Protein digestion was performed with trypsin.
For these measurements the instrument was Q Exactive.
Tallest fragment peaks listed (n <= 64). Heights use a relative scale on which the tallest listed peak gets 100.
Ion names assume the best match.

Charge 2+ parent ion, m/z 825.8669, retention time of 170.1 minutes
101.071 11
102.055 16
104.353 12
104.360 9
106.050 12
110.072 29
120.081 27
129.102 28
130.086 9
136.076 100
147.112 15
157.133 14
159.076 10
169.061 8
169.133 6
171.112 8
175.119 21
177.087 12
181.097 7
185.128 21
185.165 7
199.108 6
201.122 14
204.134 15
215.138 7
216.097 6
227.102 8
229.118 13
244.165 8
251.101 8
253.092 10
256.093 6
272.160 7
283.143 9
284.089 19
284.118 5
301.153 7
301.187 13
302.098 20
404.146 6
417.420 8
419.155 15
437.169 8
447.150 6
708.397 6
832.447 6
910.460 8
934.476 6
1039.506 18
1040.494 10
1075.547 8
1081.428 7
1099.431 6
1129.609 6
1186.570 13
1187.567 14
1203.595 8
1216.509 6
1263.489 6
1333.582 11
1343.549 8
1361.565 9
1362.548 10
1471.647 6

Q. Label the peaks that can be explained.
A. {"y1 +S": 106.050, "y2 +A": 177.087, "y6": 708.397, "y8 +SD": 910.460, "y9 +E": 1039.506, "y10 +F": 1186.570, "b3 +EGD": 302.098, "b9": 1099.431, "b11 +YV": 1361.565, "y3-18": 272.160, "b2-18": 169.061, "b3-18": 284.089, "b4-18": 447.150, "b9-18": 1081.428, "b11-18": 1343.549, "a1": 102.055, "a2": 159.076, "internal-LA-28": 157.133, "internal-LA": 185.128, "imm(F)": 120.081, "imm(Y)": 136.076, "y10 isotope": 1187.567}

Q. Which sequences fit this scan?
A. EGDYFESDRYVLAS
ID confidence: almost certain

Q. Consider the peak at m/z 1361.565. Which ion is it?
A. The signal at m/z 1361.565 is annotated b11: the first 11 residues (EGDYFESDRYV), charge 1+.